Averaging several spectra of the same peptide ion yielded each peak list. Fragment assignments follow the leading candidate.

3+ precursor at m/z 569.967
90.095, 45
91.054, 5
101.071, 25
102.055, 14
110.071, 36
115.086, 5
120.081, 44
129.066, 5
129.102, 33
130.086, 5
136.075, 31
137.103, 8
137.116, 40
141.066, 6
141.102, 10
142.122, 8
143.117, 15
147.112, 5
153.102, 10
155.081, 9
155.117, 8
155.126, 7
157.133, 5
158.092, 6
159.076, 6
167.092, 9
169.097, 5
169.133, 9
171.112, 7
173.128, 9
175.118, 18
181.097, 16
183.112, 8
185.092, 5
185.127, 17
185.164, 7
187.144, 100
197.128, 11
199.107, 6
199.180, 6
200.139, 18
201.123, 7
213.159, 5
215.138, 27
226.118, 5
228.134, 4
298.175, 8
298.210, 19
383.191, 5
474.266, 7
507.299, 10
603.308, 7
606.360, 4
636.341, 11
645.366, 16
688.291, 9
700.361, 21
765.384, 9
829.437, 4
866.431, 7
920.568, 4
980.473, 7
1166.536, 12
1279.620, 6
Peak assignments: 187.144 a2, 137.116 y1-H2O, 215.138 b2, 102.055 immonium E, 1166.536 y10, 197.128 b2-H2O, 636.341 y5, 507.299 y4, 765.384 y6, 298.175 b3-H2O, 980.473 y8, 866.431 y7, 155.126 y1, 1279.620 y11, 383.191 y6++
Rank 1: TLTLLGENTEEGR(+10)EK(+8) [almost certain]
Mods: a heavy SILAC label on R13 and a heavy SILAC label on K15
Intensity explained: 32%
Organism: Escherichia coli

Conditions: Sample species: Escherichia coli. The experiment used HCD for fragmentation.